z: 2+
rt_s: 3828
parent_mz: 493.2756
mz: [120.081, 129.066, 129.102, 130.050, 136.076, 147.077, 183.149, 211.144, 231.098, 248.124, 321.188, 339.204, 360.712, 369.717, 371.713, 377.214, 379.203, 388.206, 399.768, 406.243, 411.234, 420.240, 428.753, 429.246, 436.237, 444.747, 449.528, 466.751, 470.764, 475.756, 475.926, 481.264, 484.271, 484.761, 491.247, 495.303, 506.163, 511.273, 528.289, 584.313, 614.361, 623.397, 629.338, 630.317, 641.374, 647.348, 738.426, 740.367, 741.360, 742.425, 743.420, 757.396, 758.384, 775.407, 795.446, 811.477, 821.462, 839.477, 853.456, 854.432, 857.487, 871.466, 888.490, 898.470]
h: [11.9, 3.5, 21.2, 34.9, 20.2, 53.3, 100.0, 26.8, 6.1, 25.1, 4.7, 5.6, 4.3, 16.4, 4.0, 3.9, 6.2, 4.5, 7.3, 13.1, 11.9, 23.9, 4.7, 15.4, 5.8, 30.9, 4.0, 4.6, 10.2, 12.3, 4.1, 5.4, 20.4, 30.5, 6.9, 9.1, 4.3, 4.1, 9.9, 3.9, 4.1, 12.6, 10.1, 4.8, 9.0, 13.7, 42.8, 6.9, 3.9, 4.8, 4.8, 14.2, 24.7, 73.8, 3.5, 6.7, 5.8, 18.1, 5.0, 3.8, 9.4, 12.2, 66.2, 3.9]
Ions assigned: y(1)+ +Q at 147.077, y(2)+ +T at 248.124, y(4)+ +KD at 491.247, y(5)+ +R at 647.348, y(6)+ +Q at 775.407, y(6)++ at 388.206, y(7)+ +L at 888.490, y(7)++ at 444.747, b(2)+ +PL at 211.144, b(3)+ +Q at 339.204, b(4)+ +R at 495.303, b(5)+ +K at 623.397, b(6)+ +D at 738.426, b(6)++ at 369.717, b(7)+ +T at 839.477, b(7)++ at 420.240, y(1)-H2O+ at 129.066, y(1)-NH3+ at 130.050, y(2)-NH3+ at 231.098, y(5)-H2O+ at 629.338, y(5)-NH3+ at 630.317, y(6)-H2O+ at 757.396, y(6)-NH3+ at 758.384, y(6)-H2O++ at 379.203, y(7)-NH3+ at 871.466, y(7)-NH3++ at 436.237, b(6)-H2O++ at 360.712, b(7)-H2O+ at 821.462, b(7)-H2O++ at 411.234, a(2)+ at 183.149, a(7)+ at 811.477, prec-H2O++ at 484.271, prec-NH3++ at 484.761, internal QRKD at 528.289
Likeliest peptide: PLQRKDTQ 99%
PTMs: none; Theoretical neutral mass: 984.5352 Da; Mass error: +1.4 ppm; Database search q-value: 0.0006; Protein's organism: Trichoplusia ni; Specificity: one end was not made by the enzyme

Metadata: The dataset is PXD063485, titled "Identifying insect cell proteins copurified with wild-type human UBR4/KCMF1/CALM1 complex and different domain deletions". Sample from Trichoplusia ni. Experimental condition: strain: High Five cells; material: purified recombinant human UBR4/KCMF1/CALM1 complex with copurified insect proteins; extract: HisTrap affinity and size-exclusion purification. Proteins were digested with Asp-N. Mass spectrometer Orbitrap Exploris 480, fragmentation HCD.